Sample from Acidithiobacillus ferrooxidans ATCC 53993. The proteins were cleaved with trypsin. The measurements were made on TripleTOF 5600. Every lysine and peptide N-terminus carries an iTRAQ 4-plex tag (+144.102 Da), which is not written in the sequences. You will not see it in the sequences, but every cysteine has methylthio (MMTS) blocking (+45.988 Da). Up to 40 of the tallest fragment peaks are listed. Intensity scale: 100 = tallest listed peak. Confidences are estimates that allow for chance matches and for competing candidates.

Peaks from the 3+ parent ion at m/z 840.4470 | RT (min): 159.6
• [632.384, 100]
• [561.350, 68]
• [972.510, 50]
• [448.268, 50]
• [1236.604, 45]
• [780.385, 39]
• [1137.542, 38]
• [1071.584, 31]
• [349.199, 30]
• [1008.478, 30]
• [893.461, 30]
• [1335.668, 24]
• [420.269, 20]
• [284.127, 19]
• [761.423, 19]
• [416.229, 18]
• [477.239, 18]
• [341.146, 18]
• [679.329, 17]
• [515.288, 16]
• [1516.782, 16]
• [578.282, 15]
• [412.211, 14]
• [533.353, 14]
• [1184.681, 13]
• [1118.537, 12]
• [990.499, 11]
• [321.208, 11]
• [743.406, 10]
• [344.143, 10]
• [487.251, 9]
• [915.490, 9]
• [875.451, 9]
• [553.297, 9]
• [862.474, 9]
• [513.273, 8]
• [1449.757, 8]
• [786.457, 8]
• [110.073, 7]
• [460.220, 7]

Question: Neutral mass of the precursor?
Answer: Taking the proton mass 1.00728 off the m/z and then multiplying by 3 gives 2518.319 Da.

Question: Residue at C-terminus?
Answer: Residue: arginine (R).

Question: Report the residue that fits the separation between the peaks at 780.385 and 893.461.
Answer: Peak-to-peak difference 113.076; matches leucine or isoleucine (L/I), residue mass 113.084.

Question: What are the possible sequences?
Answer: GFVLAPGEGVLVVEDITTTGGSTR [almost certain, 99%]

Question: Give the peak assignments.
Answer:
| m/z | ion |
|---|---|
| 477.239 | y5 |
| 578.282 | y6 |
| 679.329 | y7 |
| 780.385 | y8 |
| 893.461 | y9 |
| 1008.478 | y10 |
| 1137.542 | y11 |
| 1236.604 | y12 |
| 1335.668 | y13 |
| 349.199 | b2 |
| 448.268 | b3 |
| 561.350 | b4 |
| 632.384 | b5 |
| 786.457 | b7 |
| 915.490 | b8 |
| 972.510 | b9 |
| 1071.584 | b10 |
| 1184.681 | b11 |
| 460.220 | y5-NH3 |
| 875.451 | y9-H2O |
| 990.499 | y10-H2O |
| 321.208 | a2 |
| 420.269 | a3 |
| 533.353 | a4 |
| 341.146 | PGEG internal |
| 344.143 | VED internal |
| 553.297 | PGEGVL internal |